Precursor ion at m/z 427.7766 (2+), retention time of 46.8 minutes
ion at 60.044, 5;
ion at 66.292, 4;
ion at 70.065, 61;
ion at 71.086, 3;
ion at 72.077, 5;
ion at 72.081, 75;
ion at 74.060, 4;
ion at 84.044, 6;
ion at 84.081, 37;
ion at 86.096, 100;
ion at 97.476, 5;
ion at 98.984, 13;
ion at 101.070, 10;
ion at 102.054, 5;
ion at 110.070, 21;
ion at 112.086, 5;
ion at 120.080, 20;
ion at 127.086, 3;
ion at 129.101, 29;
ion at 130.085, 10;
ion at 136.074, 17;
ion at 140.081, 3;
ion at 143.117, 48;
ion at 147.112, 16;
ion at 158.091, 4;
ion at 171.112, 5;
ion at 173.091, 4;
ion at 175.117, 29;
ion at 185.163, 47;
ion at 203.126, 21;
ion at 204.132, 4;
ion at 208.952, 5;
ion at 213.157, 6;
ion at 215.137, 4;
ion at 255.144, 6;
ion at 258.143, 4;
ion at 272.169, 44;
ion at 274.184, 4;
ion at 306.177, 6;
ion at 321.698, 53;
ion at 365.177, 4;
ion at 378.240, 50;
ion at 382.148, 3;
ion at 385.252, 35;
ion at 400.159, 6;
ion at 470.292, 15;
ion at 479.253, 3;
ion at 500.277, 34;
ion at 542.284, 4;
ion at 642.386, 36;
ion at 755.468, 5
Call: VKEILPR, 75%; alternatively something else, 25%
Measured neutral mass: 853.539 Da
Fragment annotation: 70.065 [imm(P)], 72.081 [imm(V)], 84.044 [imm(E-H2O)], 84.081 [imm(K-NH3)], 86.096 [imm(L/I)], 102.054 [imm(E)], 112.086 [imm(R-NH3)], 158.091 [y(1)-NH3], 175.117 [y(1)], 255.144 [y(2)-NH3], 258.143 [int KE], 272.169 [y(2)], 378.240 [y(6)(2+)], 385.252 [y(3)], 470.292 [b(4)], 755.468 [y(6)]

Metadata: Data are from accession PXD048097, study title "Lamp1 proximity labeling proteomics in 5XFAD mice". Source species: Mus musculus. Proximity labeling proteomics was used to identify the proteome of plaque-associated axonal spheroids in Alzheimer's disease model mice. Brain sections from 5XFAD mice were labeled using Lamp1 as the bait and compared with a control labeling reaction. Enzymatic digestion was performed using trypsin. Spectra were recorded on Q Exactive using HCD fragmentation.